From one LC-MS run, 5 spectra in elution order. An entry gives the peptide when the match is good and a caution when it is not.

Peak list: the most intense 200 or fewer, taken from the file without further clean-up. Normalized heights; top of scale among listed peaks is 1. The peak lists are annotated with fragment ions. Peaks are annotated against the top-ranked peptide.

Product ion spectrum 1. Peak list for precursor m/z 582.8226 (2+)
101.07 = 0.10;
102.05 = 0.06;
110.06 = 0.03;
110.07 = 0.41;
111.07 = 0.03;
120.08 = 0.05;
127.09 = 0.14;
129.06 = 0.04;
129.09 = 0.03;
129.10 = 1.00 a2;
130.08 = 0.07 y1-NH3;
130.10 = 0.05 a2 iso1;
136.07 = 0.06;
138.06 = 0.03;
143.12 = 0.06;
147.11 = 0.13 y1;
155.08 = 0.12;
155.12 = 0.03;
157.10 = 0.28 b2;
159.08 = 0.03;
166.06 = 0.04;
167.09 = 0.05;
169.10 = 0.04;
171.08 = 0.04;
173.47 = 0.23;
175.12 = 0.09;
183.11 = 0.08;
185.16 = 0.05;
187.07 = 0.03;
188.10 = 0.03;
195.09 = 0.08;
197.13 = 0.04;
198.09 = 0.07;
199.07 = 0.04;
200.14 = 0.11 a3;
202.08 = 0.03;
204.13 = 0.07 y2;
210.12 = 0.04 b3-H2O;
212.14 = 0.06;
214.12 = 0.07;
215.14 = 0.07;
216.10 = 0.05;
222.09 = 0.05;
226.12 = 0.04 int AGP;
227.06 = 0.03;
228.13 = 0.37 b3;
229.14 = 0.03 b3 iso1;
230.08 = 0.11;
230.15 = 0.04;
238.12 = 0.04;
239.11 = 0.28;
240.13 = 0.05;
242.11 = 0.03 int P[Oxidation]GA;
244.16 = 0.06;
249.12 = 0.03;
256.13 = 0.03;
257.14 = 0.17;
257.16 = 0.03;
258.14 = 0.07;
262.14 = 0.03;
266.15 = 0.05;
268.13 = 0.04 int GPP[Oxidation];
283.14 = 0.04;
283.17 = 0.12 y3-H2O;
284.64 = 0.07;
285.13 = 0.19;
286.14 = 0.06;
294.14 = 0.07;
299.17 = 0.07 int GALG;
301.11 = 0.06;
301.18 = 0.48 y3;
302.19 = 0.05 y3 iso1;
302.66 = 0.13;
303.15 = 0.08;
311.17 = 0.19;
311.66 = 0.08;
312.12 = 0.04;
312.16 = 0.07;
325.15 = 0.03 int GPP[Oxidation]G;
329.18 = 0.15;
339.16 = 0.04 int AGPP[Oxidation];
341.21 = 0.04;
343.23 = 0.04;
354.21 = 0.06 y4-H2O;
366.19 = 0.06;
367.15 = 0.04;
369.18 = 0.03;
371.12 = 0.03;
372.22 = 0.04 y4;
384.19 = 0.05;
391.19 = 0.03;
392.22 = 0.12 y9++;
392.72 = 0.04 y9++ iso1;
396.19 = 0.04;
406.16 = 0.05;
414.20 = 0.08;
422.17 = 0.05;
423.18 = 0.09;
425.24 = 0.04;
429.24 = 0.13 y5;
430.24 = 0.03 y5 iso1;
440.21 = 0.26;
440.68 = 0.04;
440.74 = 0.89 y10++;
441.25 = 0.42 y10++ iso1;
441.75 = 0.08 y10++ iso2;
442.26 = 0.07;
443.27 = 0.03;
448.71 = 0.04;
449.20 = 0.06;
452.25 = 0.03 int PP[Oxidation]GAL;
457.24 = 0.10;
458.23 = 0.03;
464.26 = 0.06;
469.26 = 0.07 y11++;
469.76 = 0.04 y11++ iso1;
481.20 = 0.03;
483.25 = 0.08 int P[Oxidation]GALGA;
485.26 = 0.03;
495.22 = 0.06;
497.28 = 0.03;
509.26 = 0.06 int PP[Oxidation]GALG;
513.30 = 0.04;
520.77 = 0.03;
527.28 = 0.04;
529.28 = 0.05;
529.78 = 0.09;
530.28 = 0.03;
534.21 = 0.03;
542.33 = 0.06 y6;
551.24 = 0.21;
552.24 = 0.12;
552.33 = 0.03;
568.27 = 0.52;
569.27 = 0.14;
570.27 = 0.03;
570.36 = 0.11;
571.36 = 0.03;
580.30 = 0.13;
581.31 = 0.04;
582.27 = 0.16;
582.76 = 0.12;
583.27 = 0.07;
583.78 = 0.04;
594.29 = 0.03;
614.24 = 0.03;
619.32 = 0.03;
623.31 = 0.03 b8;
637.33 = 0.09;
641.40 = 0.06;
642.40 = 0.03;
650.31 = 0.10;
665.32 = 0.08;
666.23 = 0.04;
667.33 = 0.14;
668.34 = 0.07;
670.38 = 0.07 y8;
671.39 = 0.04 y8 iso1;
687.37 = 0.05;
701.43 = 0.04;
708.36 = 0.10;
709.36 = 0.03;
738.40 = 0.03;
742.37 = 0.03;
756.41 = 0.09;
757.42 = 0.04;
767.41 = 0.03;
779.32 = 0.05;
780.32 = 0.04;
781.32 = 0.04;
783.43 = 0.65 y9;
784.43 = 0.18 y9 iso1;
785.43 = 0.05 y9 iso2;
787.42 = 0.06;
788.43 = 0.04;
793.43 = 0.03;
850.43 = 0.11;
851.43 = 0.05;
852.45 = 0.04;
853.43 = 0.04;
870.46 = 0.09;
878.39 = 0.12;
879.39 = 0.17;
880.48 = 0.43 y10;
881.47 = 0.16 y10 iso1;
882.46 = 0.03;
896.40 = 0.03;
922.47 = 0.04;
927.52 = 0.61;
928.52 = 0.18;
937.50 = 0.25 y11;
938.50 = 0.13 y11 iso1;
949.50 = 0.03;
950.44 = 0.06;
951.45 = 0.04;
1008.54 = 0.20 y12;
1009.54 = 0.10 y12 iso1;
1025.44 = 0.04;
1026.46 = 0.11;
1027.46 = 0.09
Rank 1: GVAGPP[Oxidation]GALGAPGK 0.90
Theoretical neutral mass: 1163.6299 Da
Cleavages seen: 11 of 13
Precursor neutral mass: 1163.631 Da

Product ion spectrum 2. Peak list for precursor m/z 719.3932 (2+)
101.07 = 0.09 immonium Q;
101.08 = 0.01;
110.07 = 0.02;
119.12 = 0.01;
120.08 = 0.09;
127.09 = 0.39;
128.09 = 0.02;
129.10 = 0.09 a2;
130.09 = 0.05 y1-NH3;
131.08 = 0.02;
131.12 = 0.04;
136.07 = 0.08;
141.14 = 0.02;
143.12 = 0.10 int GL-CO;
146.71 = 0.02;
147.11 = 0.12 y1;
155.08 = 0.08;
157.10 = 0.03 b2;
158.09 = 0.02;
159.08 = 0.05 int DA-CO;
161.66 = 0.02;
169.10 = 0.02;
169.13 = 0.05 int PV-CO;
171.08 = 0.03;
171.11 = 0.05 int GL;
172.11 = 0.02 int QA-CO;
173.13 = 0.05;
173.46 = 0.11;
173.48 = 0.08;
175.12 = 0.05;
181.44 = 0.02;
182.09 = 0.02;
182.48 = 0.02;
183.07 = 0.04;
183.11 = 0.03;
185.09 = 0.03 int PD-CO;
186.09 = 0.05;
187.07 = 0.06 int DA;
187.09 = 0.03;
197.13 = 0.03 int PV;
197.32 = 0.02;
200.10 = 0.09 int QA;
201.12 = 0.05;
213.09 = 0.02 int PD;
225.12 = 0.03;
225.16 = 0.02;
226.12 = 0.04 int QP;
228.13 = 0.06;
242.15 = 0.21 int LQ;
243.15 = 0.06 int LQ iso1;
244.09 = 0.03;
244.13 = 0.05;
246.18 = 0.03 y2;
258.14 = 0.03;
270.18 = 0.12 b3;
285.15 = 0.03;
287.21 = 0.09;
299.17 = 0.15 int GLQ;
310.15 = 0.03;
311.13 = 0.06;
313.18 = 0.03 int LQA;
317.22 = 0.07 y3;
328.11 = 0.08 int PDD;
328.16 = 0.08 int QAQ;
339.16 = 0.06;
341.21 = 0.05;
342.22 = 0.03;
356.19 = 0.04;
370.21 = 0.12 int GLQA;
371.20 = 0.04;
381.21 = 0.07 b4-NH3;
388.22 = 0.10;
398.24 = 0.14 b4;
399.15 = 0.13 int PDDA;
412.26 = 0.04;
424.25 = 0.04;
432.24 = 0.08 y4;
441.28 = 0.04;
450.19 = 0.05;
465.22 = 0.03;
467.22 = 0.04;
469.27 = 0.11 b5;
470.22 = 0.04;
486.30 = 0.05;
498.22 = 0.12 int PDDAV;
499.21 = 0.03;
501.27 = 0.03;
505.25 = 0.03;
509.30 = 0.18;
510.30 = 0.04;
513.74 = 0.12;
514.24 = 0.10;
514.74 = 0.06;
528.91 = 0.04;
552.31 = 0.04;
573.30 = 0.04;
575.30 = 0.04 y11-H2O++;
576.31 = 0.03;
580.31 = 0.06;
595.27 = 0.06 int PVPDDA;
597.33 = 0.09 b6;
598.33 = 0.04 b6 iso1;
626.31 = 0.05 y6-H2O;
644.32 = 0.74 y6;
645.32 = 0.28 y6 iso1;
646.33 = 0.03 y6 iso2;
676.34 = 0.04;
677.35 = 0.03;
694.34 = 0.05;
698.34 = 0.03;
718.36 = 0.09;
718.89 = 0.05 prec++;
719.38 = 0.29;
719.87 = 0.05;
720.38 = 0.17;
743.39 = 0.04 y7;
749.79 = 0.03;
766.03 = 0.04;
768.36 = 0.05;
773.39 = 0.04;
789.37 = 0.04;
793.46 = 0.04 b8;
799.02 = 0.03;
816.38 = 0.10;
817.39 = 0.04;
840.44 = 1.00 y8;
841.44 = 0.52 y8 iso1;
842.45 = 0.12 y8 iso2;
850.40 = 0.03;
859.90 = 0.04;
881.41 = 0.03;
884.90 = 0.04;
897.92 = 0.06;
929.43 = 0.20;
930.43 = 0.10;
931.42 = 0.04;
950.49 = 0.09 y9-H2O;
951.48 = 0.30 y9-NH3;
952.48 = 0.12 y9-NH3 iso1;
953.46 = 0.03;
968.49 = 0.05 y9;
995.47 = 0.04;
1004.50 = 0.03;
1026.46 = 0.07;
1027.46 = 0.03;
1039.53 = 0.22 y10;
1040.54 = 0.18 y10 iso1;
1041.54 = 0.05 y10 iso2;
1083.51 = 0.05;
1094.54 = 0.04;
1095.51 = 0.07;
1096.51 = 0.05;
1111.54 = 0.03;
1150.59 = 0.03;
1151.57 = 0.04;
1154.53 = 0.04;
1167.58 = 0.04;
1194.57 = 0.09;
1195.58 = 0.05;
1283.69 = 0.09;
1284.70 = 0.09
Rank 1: VGLQAQPVPDDAVK via the M+1 peak 0.99
Theoretical neutral mass: 1435.7671 Da
Cleavages seen: 11 of 13
Precursor neutral mass: 1436.772 Da (M+1 peak)

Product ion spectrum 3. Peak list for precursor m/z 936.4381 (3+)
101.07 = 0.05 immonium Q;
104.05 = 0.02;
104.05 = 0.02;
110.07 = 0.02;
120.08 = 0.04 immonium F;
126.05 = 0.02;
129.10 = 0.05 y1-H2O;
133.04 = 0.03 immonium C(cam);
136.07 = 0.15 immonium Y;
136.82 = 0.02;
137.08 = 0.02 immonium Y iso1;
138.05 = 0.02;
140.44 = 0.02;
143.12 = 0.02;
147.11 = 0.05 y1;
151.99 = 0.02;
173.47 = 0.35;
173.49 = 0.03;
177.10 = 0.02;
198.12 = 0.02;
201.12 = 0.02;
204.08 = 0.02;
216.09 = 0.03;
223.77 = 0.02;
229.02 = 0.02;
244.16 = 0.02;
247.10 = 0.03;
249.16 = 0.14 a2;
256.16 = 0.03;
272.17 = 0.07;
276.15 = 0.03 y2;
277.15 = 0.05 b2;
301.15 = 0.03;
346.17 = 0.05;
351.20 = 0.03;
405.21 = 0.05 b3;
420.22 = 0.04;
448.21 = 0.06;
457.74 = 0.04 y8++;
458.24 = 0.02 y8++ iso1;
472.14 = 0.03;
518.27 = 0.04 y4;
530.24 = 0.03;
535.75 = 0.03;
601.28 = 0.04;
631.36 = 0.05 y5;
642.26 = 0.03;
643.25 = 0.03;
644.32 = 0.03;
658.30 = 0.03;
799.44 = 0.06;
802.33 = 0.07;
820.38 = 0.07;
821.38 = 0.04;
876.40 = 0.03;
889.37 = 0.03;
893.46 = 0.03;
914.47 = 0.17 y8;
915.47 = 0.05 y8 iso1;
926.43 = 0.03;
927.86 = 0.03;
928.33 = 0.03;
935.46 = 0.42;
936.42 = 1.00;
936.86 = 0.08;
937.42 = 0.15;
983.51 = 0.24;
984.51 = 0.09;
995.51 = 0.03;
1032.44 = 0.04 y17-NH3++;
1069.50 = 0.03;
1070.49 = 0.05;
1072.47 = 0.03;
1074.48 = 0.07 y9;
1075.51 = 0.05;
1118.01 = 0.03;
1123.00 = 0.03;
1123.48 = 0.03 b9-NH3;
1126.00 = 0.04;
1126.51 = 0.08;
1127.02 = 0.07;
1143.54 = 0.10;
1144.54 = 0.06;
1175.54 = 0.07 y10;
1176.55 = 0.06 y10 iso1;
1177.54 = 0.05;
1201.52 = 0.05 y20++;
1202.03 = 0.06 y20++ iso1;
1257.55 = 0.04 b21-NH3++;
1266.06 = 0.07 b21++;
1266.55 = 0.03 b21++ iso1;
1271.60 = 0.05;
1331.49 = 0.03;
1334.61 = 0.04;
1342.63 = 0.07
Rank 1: YLQSAYEREEFSQTC[Carbamidomethyl]PADIEIEK via the M+1 peak 0.90
Theoretical neutral mass: 2805.2803 Da
Cleavages seen: 9 of 22
Precursor neutral mass: 2806.292 Da (M+1 peak)

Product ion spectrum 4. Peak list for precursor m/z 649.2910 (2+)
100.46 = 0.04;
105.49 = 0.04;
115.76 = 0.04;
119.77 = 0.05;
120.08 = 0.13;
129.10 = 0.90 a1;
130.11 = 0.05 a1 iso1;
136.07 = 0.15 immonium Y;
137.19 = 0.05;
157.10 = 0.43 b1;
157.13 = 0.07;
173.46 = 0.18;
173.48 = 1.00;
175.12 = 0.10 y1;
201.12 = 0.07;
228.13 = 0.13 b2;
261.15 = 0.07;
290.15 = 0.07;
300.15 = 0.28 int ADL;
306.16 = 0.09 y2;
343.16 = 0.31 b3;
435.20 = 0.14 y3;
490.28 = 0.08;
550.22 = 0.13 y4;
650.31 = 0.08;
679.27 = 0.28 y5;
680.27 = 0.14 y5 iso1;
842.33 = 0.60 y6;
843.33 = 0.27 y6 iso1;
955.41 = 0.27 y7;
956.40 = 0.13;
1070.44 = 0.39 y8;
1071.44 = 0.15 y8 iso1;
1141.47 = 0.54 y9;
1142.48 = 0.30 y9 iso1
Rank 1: [Carbamyl]-IADLYEDEMR 0.80
Precursor neutral mass: 1296.567 Da

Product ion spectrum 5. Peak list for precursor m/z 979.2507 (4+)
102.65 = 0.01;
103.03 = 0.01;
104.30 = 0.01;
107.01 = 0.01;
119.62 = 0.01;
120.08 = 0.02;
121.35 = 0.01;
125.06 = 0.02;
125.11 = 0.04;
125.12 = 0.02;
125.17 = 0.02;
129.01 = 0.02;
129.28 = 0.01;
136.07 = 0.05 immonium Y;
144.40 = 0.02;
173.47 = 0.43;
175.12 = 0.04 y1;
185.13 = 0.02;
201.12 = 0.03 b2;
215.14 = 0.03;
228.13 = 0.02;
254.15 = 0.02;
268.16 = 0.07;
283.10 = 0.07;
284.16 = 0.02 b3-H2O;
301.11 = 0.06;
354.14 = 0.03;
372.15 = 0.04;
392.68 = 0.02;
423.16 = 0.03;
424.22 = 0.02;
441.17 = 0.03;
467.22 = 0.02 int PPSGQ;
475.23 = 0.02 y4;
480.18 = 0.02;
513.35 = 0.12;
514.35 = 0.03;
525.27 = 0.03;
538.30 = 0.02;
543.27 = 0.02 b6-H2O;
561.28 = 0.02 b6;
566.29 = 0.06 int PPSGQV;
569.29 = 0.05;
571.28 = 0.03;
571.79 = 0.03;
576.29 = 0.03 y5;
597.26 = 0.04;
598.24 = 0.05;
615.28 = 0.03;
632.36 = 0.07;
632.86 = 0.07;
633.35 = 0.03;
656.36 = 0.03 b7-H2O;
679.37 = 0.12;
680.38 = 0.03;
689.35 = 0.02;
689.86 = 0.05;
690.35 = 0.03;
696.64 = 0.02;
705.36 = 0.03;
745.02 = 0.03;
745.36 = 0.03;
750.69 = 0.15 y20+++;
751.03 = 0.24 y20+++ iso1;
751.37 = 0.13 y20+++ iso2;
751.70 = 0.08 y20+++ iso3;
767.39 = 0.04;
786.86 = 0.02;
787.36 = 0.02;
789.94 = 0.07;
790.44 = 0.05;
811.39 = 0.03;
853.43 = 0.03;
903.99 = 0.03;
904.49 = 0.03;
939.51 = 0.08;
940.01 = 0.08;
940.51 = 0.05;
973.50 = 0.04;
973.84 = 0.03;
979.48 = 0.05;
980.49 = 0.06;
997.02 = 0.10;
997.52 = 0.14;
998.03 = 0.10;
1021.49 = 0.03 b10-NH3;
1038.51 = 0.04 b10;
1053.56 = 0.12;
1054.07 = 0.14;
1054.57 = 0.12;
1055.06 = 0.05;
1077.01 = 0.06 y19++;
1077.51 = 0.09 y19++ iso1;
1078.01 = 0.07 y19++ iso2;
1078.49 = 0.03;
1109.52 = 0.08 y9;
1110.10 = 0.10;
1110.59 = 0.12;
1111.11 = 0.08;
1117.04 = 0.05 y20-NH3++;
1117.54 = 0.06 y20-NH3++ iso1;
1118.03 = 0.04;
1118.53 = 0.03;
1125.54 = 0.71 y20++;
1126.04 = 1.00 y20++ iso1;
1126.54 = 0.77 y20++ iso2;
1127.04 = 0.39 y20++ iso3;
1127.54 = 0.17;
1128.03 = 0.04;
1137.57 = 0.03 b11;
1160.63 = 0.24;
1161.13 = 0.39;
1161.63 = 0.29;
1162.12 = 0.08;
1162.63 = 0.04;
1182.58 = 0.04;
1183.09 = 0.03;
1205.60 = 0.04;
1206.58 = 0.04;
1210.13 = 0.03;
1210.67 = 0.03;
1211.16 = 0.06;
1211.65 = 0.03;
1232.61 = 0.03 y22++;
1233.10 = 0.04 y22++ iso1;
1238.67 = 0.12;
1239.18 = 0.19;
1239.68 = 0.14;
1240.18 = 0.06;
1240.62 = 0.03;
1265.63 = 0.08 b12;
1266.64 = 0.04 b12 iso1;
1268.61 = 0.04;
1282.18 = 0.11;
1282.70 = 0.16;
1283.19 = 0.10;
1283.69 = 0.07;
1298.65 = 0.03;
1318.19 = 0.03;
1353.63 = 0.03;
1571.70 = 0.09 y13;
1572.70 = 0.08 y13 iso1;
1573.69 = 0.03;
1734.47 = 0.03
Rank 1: LSTSATLNSYVQLATLPPSGQVLPHNNPC[Carbamidomethyl]YITGWGR via the M+1 peak 0.90
Theoretical neutral mass: 3911.9629 Da
Cleavages seen: 13 of 35
Precursor neutral mass: 3912.974 Da (M+1 peak)

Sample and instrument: Sample source (organism): Labeo rohita. SDS lysis, FASP trypsin digestion, C18 tip cleanup; 1 ug peptides on Easy-nLC 1200 with Orbitrap Fusion, 120 min gradient, DDA, label-free quantification. Sample details: material: intestine tissue; treatment: vehicle (PBS injection); time: 48 hours post infection. Peptides were produced with trypsin as the protease. Precursors were fragmented using HCD; instrument: Orbitrap Fusion.